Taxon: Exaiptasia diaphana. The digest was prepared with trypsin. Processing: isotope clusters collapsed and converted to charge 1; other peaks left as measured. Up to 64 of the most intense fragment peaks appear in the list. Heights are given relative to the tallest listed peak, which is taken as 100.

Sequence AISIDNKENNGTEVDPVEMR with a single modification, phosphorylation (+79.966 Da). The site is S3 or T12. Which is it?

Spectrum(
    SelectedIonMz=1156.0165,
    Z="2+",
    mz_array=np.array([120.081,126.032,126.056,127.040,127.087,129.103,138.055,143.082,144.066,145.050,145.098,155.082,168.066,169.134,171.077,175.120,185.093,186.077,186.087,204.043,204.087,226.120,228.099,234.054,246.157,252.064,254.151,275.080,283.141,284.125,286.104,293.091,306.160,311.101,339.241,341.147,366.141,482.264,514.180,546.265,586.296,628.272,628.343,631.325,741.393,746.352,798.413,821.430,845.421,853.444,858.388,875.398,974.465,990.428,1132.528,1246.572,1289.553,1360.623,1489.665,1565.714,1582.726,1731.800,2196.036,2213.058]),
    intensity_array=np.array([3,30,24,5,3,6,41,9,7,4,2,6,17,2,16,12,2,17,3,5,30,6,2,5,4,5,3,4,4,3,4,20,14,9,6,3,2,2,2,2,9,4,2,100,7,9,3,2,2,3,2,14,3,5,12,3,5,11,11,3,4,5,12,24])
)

S3 accounts for y10 at 1132.528, y12 at 1360.623 and y13 at 1489.665, which T12 cannot do. S3 carries the modification: AIS(ph)IDNKENNGTEVDPVEMR.

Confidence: confident, 99%
Identified fragments: y1 at 175.120, b3-H3PO4 at 254.151, y2 at 306.160, b5-H3PO4 at 482.264, y5 at 631.325, y6 at 746.352, y7 at 845.421, b8-H3PO4 at 853.444, y8 at 974.465, y10 at 1132.528, y11 at 1246.572, y12 at 1360.623, y13 at 1489.665, b15-H3PO4 at 1582.726, y15 at 1731.800